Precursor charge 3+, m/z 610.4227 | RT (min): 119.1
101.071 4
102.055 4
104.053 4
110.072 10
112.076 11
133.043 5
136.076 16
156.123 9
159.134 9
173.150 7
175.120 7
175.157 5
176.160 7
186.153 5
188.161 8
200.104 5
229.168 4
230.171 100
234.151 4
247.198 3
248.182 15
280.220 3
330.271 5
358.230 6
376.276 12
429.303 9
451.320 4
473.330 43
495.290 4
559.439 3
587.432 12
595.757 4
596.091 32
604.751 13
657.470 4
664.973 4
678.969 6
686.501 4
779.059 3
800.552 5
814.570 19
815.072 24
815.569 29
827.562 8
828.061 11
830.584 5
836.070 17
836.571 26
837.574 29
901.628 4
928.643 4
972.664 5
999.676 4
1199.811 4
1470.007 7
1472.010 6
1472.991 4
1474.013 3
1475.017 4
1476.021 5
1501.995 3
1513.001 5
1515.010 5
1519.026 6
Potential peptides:
1. [TMT6plex]-KAK[TMT6plex]AAAK[TMT6plex]PK[TMT6plex] 65%
2. K[TMT6plex]AK[TMT6plex]AAAK[TMT6plex]PK[TMT6plex] 30%
The fragments leave the site open.
Measured neutral mass: 1828.246 Da
Peak labels, taking the likeliest candidate:
m/z 230.171: intact tag
m/z 473.330: y2
m/z 604.751: prec-17^3
m/z 376.276: y1
m/z 429.303: b2
m/z 1472.010: y8
m/z 678.969: b7^2
m/z 330.271: a1
m/z 972.664: y5
m/z 830.584: y3
m/z 999.676: b6
m/z 901.628: y4
m/z 928.643: b5
m/z 451.320: y4^2

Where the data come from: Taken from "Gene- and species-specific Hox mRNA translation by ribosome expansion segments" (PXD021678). The sample material stems from Mus musculus. enzyme=trypsin. Fragment spectra were generated by HCD and measured on LTQ Orbitrap Elite.